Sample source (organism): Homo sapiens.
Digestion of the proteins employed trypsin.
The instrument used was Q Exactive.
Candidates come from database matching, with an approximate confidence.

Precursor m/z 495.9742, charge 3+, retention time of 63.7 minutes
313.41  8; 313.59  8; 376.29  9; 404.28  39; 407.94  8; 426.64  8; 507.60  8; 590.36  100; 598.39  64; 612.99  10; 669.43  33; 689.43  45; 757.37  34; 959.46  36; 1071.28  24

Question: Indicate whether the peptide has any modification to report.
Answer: Yes. Modification list: a TMTpro tag on the N-terminus and a TMTpro tag on K7.

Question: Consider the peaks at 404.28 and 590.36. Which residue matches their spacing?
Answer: Gap 186.08: tryptophan (W), residue mass 186.08.

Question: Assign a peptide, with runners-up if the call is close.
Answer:
- [+304.2071]-VWVQAFK[+304.2071] | 0.98

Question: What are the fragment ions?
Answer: 376.29 = a(1), 404.28 = b(1), 590.36 = b(2), 598.39 = y(2), 669.43 = y(3), 689.43 = b(3)